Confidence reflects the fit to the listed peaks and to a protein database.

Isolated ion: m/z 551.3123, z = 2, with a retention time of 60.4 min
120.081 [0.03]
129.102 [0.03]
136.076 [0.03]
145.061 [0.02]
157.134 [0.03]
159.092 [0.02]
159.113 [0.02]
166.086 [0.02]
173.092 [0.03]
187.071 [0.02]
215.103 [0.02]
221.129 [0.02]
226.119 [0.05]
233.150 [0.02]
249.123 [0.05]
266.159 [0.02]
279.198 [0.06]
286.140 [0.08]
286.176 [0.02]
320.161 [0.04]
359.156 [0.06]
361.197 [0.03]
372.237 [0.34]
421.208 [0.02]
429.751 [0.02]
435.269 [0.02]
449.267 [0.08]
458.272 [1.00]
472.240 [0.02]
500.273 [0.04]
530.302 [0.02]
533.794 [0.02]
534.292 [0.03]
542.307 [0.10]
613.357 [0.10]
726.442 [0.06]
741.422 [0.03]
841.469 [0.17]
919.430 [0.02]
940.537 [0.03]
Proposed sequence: GSVDILRRW
Certainty: 99%
Could also be: none found
Modified residues: none | Calculated monoisotopic mass: 1100.6091 Da | Error: +0.9 ppm | Share of listed intensity explained: 42% | Bond coverage: 6 of 8 | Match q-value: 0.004 | Source protein: Protein-glutamine gamma-glutamyltransferase 2 (TGM2, P21980) | Location: 256-264 | Species: Homo sapiens | Measured neutral mass: 1100.610 Da
Explained peaks: 145.061 b_2 | 159.092 immonium W | 215.103 internal VD | 226.119 b_3-H2O | 359.156 b_4 | 361.197 y_2 | 372.237 y_5++ | 429.751 y_6++ | 449.267 b_8++ | 472.240 b_5 | 500.273 y_3-NH3 | 542.307 precursor-H2O++ | 613.357 y_4-NH3 | 726.442 y_5-NH3 | 741.422 b_7 | 841.469 y_6-NH3 | 940.537 y_7-NH3

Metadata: Taxon: Homo sapiens. The study maps HLA class I peptides presented by primary hepatocytes isolated from liver tissue of patients with HBV infection and/or hepatocellular carcinoma, to find HBV-derived and tumour-associated antigen peptides for immunotherapy. Hepatocytes from tumour-free and tumour tissues were isolated without perfusion, HLA-I complexes were immunoprecipitated, and the eluted peptides were identified by LC-MS/MS. Recorded for this sample: extract: HLA-I bound peptides (immunoprecipitation). Peptides analyzed as is, no protease digest. Fragmentation was carried out by HCD, with Orbitrap Fusion Lumos as the instrument.